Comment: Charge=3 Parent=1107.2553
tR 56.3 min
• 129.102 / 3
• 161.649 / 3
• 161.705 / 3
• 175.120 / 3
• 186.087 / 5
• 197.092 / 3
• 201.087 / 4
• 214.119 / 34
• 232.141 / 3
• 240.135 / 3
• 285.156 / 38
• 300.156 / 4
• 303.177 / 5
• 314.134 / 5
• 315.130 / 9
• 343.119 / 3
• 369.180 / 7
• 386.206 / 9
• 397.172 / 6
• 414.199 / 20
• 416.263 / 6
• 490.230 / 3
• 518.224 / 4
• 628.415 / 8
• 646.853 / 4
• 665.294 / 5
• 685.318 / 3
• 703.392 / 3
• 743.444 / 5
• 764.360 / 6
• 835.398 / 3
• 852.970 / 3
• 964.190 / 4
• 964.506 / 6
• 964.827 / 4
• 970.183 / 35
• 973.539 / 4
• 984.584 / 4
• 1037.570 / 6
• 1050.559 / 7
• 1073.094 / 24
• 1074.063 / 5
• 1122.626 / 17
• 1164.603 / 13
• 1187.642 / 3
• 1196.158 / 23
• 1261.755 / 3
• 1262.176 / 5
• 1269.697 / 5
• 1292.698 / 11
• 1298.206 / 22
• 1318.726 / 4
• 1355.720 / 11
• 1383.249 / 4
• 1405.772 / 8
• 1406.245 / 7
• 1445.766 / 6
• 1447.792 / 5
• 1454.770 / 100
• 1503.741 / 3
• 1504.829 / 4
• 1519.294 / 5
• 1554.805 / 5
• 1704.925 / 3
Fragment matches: y1 +R = 175.120 | y6 = 743.444 | y8 +QL = 984.584 | b3 +DAI = 300.156 | b6 +QQE = 685.318
What it could be:
  DAIQQEIFDETKKIVDGEYIQLNEILVR (prob. 0.60)
Likely co-fragmented peptide: VNAEPTDGFFVAQQLAEVIKNGSYDLVIAGR (3+, m/z 1107.91): b2 = 214.119 | y2 = 232.141 | b3 = 285.156 | y3 = 303.177 | b4 = 414.199 | y4 = 416.263 | y6 = 628.415 | y10 = 1050.559 | y11 = 1164.603 | y12 = 1292.698 | y16 = 1704.925

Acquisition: Organisms in this study: Cellulophaga lytica and Pseudosulfitobacter pseudonitzschiae. The sample: material: cells from agar colonies; medium: RMAR agar (1.2% agar). Protease: trypsin. MS instrument: Orbitrap Exploris 480 | fragmentation: HCD.